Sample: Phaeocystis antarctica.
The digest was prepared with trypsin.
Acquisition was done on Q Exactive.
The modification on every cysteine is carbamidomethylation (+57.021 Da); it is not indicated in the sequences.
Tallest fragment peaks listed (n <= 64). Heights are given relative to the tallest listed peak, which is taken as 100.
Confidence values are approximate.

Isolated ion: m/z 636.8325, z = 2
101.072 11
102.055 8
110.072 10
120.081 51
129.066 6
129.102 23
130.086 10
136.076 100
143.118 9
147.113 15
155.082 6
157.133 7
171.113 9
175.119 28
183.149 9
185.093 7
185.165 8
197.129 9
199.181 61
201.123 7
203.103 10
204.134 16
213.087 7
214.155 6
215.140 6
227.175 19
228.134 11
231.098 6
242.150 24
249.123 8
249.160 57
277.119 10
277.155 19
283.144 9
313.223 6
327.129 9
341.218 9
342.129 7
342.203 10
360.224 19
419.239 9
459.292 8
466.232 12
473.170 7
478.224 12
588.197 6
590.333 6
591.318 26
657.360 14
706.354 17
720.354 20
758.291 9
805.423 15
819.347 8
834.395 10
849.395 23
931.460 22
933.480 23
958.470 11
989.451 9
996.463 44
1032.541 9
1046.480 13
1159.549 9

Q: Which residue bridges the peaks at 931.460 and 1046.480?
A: Difference 115.020, in line with aspartate (D) (residue mass 115.027).

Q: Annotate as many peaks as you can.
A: y1 +K 147.113, y2 +G 204.134, y4 +GV 360.224, y5 +V 459.292, y6 +M 590.333, y8 +DE 834.395, y9 +P 931.460, y9++ 466.232, y10 +D 1046.480, b2 +LL 227.175, b3 +D 342.203, y1-H2O 129.102, y1-NH3 130.086, a2 199.181, internal PDE 342.129, internal PDEM 473.170, imm(E) 102.055

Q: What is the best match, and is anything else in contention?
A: LLDPDEMVGVGK (99%)

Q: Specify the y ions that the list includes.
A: y1, y2, y4, y5, y6, y8, y9 and y10.

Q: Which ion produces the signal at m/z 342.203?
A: For m/z 342.203, the assignment is b3: the first 3 residues (LLD), charge 1+.

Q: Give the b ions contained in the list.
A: b2 and b3.

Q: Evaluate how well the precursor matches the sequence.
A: Calculation gives m/z 636.8288, hence an error of +5.7 ppm.